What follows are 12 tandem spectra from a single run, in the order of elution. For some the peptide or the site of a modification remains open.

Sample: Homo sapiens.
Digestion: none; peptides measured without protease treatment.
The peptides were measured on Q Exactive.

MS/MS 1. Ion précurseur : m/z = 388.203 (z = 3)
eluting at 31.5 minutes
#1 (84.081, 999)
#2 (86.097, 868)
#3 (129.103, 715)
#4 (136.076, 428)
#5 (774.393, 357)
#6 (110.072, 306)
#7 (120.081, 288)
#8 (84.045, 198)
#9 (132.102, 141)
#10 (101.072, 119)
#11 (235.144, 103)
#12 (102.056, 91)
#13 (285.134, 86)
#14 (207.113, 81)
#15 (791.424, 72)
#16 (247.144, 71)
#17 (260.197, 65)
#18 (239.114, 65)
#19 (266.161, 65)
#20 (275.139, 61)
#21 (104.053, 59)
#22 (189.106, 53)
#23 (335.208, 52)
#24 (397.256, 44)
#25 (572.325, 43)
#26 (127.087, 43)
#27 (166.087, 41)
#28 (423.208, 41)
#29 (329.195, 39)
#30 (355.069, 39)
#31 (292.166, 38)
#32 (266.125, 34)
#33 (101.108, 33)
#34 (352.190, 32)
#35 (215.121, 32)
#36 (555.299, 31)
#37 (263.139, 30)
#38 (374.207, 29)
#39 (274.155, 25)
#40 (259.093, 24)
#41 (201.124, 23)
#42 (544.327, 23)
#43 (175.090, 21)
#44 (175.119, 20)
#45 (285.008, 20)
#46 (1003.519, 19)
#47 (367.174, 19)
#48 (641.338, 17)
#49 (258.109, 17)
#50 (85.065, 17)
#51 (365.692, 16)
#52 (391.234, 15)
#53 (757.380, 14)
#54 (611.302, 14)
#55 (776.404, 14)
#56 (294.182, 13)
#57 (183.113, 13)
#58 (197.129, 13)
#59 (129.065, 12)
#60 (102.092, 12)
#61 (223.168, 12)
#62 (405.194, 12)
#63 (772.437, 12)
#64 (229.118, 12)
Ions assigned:
m/z 132.102: y1 +L
m/z 292.166: b2 +KY
m/z 423.208: b3 +M
m/z 774.393: b6 +LTH
m/z 274.155: b2-H2O
m/z 275.139: b2-NH3
m/z 405.194: b3-H2O
m/z 757.380: b6-NH3
m/z 101.108: a1
m/z 367.174: internal THQ
m/z 84.045: E-H2O immonium
m/z 84.081: K-NH3 immonium
m/z 86.097: L/I immonium
m/z 101.072: Q immonium
m/z 102.056: E immonium
m/z 104.053: M immonium
m/z 110.072: H immonium
m/z 136.076: Y immonium
ID: KYMLTHQEL 70%

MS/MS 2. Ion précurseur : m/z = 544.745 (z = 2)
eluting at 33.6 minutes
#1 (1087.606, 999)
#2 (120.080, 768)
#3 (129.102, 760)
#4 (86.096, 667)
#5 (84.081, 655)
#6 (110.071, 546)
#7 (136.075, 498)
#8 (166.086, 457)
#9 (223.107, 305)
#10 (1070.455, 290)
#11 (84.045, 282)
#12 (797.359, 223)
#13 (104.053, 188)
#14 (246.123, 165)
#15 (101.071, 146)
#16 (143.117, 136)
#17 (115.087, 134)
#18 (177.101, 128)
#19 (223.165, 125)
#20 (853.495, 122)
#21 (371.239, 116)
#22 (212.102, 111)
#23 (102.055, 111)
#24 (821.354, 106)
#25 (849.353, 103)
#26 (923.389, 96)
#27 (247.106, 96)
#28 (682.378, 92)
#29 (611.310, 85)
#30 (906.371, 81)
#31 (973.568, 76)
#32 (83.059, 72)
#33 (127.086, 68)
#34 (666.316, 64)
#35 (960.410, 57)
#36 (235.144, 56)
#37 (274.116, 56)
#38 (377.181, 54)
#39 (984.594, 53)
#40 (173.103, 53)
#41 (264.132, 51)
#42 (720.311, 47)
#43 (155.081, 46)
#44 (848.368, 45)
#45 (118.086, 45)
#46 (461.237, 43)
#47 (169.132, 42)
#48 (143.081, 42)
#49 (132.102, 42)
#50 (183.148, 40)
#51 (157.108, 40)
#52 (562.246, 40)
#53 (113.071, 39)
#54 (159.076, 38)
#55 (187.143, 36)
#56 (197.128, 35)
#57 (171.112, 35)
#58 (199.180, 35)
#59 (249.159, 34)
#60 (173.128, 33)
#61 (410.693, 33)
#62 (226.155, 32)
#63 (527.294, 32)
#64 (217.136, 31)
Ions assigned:
m/z 166.086: y1 +F
m/z 223.107: y2 +G
m/z 666.316: y6
m/z 797.359: y7 +M
m/z 960.410: y8 +Y
m/z 923.389: b8
m/z 274.116: b2-H2O
m/z 562.246: b4-NH3
m/z 720.311: b6-NH3
m/z 848.368: b7-H2O
m/z 849.353: b7-NH3
m/z 906.371: b8-NH3
m/z 101.071: a1
m/z 264.132: a2
m/z 84.045: E-H2O immonium
m/z 102.055: E immonium
m/z 104.053: M immonium
m/z 120.080: F immonium
m/z 136.075: Y immonium
ID: QYMRTGEGF 95%
Modifications: none
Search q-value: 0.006

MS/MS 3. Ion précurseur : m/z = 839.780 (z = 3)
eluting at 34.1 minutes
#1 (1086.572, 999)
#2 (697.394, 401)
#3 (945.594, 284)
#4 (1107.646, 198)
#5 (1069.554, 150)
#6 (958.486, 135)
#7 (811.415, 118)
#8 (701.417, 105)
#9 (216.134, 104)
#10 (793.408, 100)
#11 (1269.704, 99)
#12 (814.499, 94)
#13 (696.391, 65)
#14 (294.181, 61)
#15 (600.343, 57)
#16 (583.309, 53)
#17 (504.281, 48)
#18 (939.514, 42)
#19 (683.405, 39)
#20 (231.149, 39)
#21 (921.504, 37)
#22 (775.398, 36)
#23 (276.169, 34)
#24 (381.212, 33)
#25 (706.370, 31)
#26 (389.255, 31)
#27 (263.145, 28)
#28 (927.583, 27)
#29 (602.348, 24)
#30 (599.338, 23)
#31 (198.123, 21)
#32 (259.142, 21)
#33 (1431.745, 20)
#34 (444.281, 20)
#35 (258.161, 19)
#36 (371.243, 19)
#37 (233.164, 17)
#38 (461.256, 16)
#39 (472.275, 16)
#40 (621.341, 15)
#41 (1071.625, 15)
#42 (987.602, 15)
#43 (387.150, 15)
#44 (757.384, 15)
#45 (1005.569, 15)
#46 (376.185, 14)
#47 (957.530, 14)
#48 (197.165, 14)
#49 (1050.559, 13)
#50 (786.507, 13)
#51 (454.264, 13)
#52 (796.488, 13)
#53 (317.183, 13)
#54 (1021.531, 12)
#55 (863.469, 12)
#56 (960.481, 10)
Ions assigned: no assignments
ID: unassigned

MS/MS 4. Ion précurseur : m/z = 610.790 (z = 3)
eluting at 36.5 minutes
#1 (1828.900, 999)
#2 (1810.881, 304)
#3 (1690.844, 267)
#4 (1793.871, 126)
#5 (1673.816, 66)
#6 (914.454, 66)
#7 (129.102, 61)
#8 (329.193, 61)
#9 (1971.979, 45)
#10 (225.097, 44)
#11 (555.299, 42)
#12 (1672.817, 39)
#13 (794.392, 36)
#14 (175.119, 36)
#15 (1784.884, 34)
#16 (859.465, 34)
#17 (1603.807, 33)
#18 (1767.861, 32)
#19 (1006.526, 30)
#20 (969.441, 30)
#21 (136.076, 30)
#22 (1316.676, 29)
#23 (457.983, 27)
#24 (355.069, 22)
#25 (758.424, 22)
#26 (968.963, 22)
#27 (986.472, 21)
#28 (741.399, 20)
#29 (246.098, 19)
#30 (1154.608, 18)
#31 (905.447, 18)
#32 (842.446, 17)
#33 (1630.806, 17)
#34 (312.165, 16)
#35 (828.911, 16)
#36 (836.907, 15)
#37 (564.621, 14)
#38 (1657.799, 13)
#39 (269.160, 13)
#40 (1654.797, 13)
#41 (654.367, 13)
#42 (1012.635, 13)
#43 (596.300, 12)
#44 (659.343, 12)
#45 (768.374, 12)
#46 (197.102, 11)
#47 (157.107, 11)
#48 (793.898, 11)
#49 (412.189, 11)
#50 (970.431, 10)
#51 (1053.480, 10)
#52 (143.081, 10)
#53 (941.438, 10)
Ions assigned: no assignments
ID: no reliable match

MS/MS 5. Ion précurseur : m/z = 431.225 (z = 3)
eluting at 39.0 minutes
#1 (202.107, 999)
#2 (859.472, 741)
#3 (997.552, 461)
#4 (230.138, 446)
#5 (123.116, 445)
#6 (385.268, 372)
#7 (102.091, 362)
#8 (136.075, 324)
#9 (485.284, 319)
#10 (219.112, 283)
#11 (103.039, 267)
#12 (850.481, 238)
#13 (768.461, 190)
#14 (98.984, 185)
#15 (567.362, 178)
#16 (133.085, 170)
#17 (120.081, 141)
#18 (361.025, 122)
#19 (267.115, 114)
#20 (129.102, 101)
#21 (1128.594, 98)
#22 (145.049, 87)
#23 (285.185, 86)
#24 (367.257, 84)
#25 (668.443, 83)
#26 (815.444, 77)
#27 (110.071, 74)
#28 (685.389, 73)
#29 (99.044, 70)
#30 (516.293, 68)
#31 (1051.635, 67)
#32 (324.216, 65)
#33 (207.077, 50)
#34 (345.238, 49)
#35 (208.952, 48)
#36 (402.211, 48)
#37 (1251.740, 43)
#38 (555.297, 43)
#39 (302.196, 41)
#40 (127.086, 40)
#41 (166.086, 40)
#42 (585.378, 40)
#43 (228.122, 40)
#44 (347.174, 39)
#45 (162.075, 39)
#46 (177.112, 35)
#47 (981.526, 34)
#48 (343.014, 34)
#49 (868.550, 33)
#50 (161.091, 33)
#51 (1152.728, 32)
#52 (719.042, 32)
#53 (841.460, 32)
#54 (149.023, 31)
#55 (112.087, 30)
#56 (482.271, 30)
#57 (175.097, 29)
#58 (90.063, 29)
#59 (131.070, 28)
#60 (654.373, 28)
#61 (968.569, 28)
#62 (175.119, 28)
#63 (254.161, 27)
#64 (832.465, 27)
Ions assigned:
m/z 166.086: y1 +F
m/z 516.293: y4 +PPR
m/z 997.552: y8
m/z 1128.594: y9 +M
m/z 402.211: y3-NH3
m/z 267.115: a2
m/z 112.087: R-NH3 immonium
m/z 120.081: F immonium
m/z 136.075: Y immonium
ID: YMPREVPPRF 35%

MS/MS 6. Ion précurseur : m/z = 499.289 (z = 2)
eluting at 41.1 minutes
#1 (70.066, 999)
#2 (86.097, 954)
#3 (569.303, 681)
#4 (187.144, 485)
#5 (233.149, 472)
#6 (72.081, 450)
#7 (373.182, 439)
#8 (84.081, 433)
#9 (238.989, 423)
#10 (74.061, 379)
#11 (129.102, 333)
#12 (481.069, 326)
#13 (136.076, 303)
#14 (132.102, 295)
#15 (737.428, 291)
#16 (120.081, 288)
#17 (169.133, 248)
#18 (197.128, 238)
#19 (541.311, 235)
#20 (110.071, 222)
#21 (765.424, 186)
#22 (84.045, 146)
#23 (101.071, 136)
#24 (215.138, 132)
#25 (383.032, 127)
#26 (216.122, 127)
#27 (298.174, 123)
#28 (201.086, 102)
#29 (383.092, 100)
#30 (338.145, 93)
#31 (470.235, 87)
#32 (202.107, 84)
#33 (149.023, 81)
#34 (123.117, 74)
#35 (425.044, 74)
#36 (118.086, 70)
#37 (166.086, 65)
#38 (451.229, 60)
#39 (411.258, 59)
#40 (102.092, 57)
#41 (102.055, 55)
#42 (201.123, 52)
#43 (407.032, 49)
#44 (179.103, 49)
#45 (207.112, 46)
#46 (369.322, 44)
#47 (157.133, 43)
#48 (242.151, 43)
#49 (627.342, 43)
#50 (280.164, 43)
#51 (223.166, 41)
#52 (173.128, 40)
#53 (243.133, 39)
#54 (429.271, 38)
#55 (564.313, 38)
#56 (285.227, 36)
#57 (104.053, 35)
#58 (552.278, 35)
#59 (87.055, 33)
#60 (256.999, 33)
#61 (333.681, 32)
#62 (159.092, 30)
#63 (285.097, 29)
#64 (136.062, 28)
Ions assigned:
m/z 132.102: y1 +I
m/z 233.149: y2 +T
m/z 429.271: y4 +PV
m/z 373.182: b3 +RTD
m/z 470.235: b4 +P
m/z 569.303: b5 +V
m/z 333.681: b6^2+ +P
m/z 765.424: b7 +V
m/z 215.138: y2-H2O
m/z 411.258: y4-H2O
m/z 552.278: b5-NH3
m/z 541.311: a5
m/z 737.428: a7
m/z 169.133: internal PV-CO
m/z 173.128: internal VT-CO
m/z 197.128: internal PV
m/z 201.123: internal VT
m/z 280.164: internal PVT-H2O
m/z 298.174: internal PVT
m/z 70.066: P immonium
m/z 72.081: V immonium
m/z 74.061: T immonium
m/z 86.097: L/I immonium
ID: RTDPVPVTI 95%
Modifications: none
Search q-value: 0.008

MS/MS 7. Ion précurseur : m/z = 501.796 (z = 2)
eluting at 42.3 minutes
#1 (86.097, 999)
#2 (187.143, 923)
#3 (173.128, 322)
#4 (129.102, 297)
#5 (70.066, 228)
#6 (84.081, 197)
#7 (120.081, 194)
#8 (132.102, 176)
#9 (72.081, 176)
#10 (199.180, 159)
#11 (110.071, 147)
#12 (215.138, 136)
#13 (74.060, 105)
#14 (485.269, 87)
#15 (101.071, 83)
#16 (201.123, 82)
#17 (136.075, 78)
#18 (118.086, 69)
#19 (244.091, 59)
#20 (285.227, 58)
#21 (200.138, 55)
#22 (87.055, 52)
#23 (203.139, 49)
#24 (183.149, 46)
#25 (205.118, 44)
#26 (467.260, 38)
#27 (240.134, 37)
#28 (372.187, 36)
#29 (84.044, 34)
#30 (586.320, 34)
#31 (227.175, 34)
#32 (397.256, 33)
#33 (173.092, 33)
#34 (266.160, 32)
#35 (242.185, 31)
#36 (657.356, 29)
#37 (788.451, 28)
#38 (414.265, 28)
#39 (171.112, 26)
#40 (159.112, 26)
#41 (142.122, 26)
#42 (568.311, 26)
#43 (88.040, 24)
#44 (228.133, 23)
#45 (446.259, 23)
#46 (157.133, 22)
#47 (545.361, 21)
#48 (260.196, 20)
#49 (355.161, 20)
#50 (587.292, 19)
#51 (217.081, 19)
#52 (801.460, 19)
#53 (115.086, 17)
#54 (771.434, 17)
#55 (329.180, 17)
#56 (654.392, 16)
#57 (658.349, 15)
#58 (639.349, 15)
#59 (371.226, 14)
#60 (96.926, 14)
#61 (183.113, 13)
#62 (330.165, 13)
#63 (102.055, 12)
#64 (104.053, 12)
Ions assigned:
m/z 132.102: y1 +L
m/z 203.139: y2 +A
m/z 545.361: y5 +KLT
m/z 788.451: y7 +NE
m/z 215.138: b2 +TL
m/z 329.180: b3 +N
m/z 586.320: b5 +EK
m/z 568.311: b5-H2O
m/z 74.060: a1
m/z 187.143: a2
m/z 173.092: internal TA
m/z 200.138: internal LN-CO
m/z 228.133: internal LN
m/z 242.185: internal KL
m/z 244.091: internal NE
m/z 371.226: internal EKL
m/z 372.187: internal NEK
m/z 485.269: internal LNEK
m/z 84.044: E-H2O immonium
m/z 84.081: K-NH3 immonium
m/z 86.097: L/I immonium
m/z 87.055: N immonium
m/z 102.055: E immonium
ID: TLNEKLTAL 80%

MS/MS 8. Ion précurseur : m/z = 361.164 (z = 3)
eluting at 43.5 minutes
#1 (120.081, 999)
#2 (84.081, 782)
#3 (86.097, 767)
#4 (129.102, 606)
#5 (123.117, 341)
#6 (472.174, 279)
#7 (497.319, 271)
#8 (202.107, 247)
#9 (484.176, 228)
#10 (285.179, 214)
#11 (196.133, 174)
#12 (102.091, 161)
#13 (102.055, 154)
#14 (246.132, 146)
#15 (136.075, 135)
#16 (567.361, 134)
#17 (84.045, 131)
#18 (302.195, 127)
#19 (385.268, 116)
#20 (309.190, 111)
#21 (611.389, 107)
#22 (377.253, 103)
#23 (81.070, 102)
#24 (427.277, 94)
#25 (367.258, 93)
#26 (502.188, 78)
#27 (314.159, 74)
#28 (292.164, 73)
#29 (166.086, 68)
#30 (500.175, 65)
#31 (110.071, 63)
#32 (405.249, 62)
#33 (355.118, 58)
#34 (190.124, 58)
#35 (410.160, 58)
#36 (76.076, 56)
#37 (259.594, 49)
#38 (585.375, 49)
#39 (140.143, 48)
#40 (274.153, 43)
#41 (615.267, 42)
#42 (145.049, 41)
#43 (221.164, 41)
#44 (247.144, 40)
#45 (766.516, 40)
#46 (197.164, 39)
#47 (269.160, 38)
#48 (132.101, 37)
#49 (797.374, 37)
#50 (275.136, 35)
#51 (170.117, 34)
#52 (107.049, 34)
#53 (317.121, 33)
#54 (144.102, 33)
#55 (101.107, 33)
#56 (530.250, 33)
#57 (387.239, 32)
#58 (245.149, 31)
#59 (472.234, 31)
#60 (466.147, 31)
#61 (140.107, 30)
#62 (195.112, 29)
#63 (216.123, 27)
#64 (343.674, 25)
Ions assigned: no assignments
ID: unidentified

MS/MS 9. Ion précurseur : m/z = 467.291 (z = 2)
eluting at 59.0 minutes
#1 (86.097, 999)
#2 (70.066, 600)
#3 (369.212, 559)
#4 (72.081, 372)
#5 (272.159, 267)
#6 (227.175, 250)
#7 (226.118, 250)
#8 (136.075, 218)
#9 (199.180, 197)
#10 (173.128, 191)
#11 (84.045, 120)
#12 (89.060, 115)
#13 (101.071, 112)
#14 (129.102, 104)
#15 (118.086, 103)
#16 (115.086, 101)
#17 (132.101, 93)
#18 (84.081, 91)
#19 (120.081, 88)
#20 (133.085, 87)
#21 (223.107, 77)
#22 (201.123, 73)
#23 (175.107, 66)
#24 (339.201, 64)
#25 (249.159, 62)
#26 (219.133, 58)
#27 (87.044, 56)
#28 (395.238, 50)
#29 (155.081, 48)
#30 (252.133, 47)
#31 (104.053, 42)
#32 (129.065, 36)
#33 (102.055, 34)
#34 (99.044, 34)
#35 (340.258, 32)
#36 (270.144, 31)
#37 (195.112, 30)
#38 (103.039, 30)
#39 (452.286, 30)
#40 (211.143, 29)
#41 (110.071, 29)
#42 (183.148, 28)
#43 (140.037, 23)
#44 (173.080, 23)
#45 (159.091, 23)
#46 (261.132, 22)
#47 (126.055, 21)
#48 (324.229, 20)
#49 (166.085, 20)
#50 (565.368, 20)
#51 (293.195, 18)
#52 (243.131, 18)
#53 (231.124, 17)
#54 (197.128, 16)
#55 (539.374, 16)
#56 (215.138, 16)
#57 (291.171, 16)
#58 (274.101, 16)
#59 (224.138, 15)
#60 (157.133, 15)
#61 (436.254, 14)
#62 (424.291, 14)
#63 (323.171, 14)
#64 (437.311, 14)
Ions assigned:
m/z 118.086: y1 +V
m/z 175.107: y2 +G
m/z 272.159: y3 +P
m/z 369.212: y4 +P
m/z 211.143: b2 +PL
m/z 324.229: b3 +L
m/z 565.368: b6 +AVA
m/z 183.148: a2
m/z 155.081: internal PG
m/z 195.112: internal PP
m/z 199.180: internal LL-CO
m/z 227.175: internal LL
m/z 252.133: internal PPG
m/z 323.171: internal APPG
m/z 339.201: internal AVAP
m/z 70.066: P immonium
m/z 72.081: V immonium
m/z 86.097: L/I immonium
ID: PLLAVAPPGV 60%

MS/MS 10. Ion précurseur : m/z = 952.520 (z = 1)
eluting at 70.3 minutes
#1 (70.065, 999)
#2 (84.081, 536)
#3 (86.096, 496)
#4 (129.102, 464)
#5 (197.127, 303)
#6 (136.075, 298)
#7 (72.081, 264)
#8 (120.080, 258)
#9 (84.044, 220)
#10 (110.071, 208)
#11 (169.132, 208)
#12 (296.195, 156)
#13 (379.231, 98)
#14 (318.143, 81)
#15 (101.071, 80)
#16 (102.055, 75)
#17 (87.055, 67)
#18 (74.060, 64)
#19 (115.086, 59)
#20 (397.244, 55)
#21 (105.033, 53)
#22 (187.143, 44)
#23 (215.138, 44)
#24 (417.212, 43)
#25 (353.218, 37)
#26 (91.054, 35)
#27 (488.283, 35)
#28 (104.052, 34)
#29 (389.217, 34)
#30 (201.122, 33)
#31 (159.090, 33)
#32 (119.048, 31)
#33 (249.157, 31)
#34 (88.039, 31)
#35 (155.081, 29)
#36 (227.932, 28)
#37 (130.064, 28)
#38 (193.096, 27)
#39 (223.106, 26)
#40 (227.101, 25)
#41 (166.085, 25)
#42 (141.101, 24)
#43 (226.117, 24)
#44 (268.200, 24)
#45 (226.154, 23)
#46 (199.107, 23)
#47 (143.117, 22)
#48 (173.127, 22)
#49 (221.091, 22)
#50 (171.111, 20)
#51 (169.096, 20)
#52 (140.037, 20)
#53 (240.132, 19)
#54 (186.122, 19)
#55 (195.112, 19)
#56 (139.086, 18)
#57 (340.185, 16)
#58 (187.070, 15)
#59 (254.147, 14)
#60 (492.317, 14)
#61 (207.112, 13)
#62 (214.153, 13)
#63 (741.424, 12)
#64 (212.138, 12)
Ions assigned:
m/z 166.085: y1 +F
m/z 223.106: y2 +G
m/z 221.091: b2 +GY
m/z 318.143: b3 +P
m/z 417.212: b4 +V
m/z 193.096: a2
m/z 389.217: a4
m/z 143.117: internal LG-CO
m/z 169.132: internal PV-CO
m/z 171.111: internal LG
m/z 173.127: internal VT-CO
m/z 187.143: internal TL-CO
m/z 197.127: internal PV
m/z 201.122: internal VT
m/z 215.138: internal TL
m/z 296.195: internal PVV
m/z 397.244: internal PVVT
m/z 70.065: P immonium
m/z 72.081: V immonium
m/z 74.060: T immonium
m/z 86.096: L/I immonium
m/z 120.080: F immonium
m/z 136.075: Y immonium
ID: GYPVVTLGF 65% or TLMALLSGF 15%
The fragments do not clearly separate these candidates.

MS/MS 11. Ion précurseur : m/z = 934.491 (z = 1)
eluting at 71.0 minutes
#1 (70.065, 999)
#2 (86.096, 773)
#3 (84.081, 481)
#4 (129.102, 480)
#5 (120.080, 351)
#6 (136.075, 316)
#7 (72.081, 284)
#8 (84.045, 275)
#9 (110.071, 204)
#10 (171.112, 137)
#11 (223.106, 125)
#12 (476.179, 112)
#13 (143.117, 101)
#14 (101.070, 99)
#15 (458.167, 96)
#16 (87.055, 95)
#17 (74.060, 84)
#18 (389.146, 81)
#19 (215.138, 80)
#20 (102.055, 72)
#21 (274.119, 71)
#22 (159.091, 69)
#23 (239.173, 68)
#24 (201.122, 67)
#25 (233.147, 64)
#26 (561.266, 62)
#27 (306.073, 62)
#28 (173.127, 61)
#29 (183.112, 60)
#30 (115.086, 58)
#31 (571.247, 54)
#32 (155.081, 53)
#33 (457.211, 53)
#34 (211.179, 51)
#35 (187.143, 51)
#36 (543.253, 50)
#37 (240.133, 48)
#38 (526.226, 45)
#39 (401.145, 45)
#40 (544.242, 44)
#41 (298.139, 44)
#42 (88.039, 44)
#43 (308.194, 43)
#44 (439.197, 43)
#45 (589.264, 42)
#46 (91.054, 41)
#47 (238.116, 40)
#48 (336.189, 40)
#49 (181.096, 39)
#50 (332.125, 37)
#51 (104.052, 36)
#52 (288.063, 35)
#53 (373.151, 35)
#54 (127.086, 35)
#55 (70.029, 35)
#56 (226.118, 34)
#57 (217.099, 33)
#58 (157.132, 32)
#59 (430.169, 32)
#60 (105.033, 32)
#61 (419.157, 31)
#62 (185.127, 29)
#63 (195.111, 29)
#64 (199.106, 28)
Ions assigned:
m/z 233.147: y2 +TI
m/z 171.112: b2 +GL
m/z 274.119: b3 +C
m/z 389.146: b4 +D
m/z 476.179: b5 +S
m/z 589.264: b6 +I
m/z 215.138: y2-H2O
m/z 458.167: b5-H2O
m/z 571.247: b6-H2O
m/z 143.117: a2
m/z 561.266: a6
m/z 288.063: internal CDS-H2O
m/z 306.073: internal CDS
m/z 332.125: internal LCD
m/z 419.157: internal LCDS
m/z 74.060: T immonium
m/z 86.096: L/I immonium
m/z 88.039: D immonium
ID: GLCDSIITI 90%
Modifications: none
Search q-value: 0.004

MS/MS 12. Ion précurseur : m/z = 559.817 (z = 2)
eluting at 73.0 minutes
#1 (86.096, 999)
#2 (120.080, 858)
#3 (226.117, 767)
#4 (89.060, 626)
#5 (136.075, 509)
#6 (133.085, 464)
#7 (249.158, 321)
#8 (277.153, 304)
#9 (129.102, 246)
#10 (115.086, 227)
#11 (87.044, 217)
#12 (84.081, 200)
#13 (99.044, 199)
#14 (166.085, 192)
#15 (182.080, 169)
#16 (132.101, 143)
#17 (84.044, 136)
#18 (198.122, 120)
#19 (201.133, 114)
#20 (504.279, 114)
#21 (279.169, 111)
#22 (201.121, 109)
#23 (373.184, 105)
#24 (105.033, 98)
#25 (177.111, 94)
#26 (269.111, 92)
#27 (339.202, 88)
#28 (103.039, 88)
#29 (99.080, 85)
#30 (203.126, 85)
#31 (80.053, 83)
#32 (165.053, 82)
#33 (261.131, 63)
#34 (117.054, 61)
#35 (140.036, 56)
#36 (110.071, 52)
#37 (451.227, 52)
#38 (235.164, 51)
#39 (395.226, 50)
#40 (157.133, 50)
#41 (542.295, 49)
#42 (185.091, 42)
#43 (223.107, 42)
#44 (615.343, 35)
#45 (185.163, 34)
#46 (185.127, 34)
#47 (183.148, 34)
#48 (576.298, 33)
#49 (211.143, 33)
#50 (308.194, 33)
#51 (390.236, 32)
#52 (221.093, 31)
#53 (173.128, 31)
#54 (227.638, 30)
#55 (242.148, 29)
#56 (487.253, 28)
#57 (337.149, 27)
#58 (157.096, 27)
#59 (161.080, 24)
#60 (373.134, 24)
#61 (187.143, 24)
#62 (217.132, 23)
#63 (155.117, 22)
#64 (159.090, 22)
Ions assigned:
m/z 132.101: y1 +L
m/z 279.169: y2 +F
m/z 504.279: y4 +PQ
m/z 277.153: b2 +LY
m/z 390.236: b3 +L
m/z 615.343: b5 +PQ
m/z 487.253: y4-NH3
m/z 249.158: a2
m/z 339.202: internal LPQ
m/z 373.184: internal PQF
m/z 451.227: internal PQPQ
m/z 84.044: Q-NH3 immonium
m/z 86.096: L/I immonium
m/z 120.080: F immonium
m/z 136.075: Y immonium
ID: LYLPQPQFL 55%